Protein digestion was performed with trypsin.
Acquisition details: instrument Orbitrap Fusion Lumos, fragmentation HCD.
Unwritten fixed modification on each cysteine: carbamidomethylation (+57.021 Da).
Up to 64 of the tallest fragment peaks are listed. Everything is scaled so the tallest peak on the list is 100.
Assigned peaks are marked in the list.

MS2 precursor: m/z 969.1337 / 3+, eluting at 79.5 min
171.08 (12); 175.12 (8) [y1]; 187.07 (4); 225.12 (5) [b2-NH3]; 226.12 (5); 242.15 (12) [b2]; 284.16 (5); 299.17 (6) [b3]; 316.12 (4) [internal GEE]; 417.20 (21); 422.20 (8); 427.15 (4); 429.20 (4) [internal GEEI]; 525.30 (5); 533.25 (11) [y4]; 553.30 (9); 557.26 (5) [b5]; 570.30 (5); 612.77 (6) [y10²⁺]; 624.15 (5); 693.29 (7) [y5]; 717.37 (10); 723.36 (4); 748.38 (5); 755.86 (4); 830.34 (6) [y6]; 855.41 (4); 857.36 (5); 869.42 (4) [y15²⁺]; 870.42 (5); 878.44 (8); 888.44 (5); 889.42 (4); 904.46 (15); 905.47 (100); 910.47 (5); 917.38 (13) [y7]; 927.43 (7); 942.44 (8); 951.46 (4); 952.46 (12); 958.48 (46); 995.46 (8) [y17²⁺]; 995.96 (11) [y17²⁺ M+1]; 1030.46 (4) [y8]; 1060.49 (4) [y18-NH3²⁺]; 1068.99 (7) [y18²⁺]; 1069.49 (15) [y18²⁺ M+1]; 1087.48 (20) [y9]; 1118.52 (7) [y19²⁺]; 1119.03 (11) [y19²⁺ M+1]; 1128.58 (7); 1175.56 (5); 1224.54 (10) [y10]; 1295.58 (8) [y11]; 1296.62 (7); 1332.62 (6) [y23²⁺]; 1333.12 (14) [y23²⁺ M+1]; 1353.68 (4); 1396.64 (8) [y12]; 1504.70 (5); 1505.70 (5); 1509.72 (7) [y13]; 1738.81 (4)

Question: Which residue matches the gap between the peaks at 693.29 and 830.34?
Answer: The step is 137.05; histidine (H) has residue mass 137.06 and matches it.

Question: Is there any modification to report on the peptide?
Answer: Yes, it bears deamidation on N12.

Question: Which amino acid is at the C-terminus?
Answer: R (arginine).

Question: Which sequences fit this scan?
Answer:
  IQGEEIVFHDLN(deam)LTAHGISHCPTCR (95%)

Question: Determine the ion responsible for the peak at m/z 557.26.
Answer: m/z 557.26 represents b5, namely the first 5 residues (IQGEE), charge 1+.

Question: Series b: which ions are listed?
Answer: b2, b3 and b5.

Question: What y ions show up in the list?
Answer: y1, y4, y5, y6, y7, y8, y9, y10, y11, y12, y13, y15, y17, y18, y19 and y23.

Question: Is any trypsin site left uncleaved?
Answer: Zero missed sites.